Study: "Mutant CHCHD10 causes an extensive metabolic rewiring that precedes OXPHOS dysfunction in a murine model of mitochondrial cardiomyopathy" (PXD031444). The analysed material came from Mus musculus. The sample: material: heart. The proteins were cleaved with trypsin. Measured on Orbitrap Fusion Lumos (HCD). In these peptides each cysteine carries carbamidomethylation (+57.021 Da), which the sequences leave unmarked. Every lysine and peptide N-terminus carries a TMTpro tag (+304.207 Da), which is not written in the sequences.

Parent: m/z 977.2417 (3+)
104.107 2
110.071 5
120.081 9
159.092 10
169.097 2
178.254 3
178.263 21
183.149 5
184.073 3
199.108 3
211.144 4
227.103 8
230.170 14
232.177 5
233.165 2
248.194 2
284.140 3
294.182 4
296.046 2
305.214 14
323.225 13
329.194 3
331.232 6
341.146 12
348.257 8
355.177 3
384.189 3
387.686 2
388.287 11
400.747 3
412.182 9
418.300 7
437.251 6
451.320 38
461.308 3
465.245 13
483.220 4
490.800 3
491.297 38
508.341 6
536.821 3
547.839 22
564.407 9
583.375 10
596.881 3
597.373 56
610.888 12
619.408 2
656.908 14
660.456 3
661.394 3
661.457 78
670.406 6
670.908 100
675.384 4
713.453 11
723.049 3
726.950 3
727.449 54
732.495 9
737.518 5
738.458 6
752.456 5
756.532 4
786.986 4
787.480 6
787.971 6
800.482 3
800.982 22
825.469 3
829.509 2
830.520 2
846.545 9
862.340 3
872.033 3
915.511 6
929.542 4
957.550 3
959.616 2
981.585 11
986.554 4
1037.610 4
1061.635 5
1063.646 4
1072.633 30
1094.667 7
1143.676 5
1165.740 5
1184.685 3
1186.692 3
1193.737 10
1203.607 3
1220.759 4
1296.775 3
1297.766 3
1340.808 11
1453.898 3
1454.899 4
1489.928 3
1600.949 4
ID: KEDLVFIFWAPENAPLK
Probability: 0.99
Other possibilities: nothing close
Chemical formula: C122[13C]21H220N24[15N]6O34
Theoretical neutral mass: 2928.6935 Da
Precursor mass error: +3.3 ppm
Backbone bonds with an ion: 14 of 16
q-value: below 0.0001
From protein: Cofilin-1 (Cfl1, P18760)
Position in protein: 96-112
Neutral mass: 2928.703 Da
Residues the ladder does not order: E2-D3, P11-E12
Ion assignments:
120.081,imm F
159.092,imm W
169.097,AP internal
183.149,PL-CO internal
199.108,PE-CO internal
211.144,PL internal
227.103,PE internal
305.214,tag ion
331.232,y3++
341.146,PEN internal
355.177,WAP internal
412.182,APEN internal
451.320,y1+
491.297,b3++
536.821,y7++
547.839,b4++
564.407,y2+
597.373,b5++
661.457,y3+
670.908,b6++
727.449,b7++
732.495,y4+
737.518,b1+
800.982,b8++
829.509,y5-NH3+
846.545,y5+
929.542,b10++
981.585,b3+
1072.633,y7+
1094.667,b4+
1143.676,y8+
1165.740,a5+
1193.737,b5+
1340.808,b6+
1453.898,b7+
1454.899,b7+ M+1
1600.949,b8+